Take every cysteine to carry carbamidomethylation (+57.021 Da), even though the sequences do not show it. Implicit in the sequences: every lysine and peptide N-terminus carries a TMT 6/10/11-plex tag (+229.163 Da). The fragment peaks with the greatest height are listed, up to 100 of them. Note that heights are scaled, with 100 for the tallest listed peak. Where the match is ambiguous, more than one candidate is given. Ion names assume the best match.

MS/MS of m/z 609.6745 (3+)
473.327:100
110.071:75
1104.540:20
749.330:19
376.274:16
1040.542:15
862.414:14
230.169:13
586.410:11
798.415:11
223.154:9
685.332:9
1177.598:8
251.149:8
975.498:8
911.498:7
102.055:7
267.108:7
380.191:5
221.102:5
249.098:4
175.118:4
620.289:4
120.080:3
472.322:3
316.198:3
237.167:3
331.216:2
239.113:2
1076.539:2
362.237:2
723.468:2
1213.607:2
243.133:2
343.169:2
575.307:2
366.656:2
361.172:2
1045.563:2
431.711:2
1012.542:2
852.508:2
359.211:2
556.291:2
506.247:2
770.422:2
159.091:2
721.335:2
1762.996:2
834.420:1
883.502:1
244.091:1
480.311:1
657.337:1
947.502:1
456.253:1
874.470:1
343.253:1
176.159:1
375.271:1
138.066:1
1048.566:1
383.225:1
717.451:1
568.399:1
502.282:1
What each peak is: y1 376.274 | y2 473.327 | y2 2+ 237.167 | y3 586.410 | y4 723.468 | y4 2+ 362.237 | y5 852.508 | b1 359.211 | b2 506.247 | b3 620.289 | b4 749.330 | b5 862.414 | b6 975.498 | b7 1104.540 | y3-H2O 568.399 | b3-CH4SO 556.291 | b4-CH4SO 685.332 | b5-CH4SO 798.415 | b6-CH4SO 911.498 | b7-CH4SO 1040.542 | b8-CH4SO 1177.598 | a1 331.216 | a4 721.335 | a5 834.420 | a6 947.502 | a7 1076.539 | internal-HL-CO 223.154 | internal-EH-CO 239.113 | internal-EL 243.133 | internal-NE 244.091 | internal-EH-H2O 249.098 | internal-HL 251.149 | internal-EH 267.108 | internal-LEH 380.191 | imm. E 102.055 | imm. H 110.071 | cleaved tag 230.169
Hits:
1) EM(ox)NELLEHLPK [99%]
Modified residues: oxidation on M2 | Molecular formula: C75[13C]8H137N17[15N]2O24S | Bond coverage: 10 of 10 | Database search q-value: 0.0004 | Protein match: Protein transport protein Sec24C (NEMVEDRAFT_v1g103120, A7S3D9) | Location: 365-375 | Protein's organism: Nematostella vectensis | Precursor neutral mass: 1826.002 Da

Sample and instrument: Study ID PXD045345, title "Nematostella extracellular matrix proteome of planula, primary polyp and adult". Sample species: Nematostella vectensis. Sample details: material: decellularized mesoglea (extracellular matrix). Protein digestion was performed with trypsin. The instrument in this experiment was Q Exactive.